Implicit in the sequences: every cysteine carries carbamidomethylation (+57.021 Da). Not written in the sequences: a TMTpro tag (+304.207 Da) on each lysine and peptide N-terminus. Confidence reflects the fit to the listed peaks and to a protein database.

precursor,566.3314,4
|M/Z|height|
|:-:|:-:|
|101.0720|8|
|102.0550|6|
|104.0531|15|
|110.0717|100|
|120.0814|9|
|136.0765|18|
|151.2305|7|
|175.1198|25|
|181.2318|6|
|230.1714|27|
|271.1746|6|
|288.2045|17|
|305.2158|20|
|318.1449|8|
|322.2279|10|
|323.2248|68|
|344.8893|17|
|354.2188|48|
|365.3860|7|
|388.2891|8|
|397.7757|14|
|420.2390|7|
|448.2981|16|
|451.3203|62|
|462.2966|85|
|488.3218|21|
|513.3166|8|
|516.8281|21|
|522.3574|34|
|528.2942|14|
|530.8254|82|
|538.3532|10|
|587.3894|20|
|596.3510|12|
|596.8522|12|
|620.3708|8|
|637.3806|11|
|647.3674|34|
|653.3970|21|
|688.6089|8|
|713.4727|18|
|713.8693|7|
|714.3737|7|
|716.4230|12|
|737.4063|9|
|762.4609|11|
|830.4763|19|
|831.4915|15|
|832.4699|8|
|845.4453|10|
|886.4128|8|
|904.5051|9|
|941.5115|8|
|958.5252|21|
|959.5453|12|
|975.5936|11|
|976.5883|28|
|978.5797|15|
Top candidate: GKEHMIQNEVSILR - secure, 99%
Mods: only the fixed ones
Molecular formula: C86[13C]14H170N24[15N]4O28S
Mass error: +6.8 ppm
Intensity explained: 45%
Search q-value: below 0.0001
Protein's organism: Mus musculus
Observed mass: 2261.296 Da
Annotation: immonium Q 101.07; immonium E 102.06; immonium M 104.05; immonium H 110.07; y1 175.12; y2-NH3 271.17; y2 288.20; tag ion 305.22; b4+++ 354.22; b2++ 397.78; b3++ 462.30; y4 488.32; b4++ 530.83; y5 587.39; b5++ 596.35; b5++ 13C 596.85; y7 830.48; y8-NH3 941.51

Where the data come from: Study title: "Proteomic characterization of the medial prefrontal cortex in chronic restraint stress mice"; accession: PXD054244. The sample was taken from Mus musculus. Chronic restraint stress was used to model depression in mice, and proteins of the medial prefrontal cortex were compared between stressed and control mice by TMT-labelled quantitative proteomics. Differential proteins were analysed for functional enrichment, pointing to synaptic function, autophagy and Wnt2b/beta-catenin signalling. The sample: material: medial prefrontal cortex. Proteins were digested with trypsin. Spectra were acquired on Orbitrap Fusion Lumos.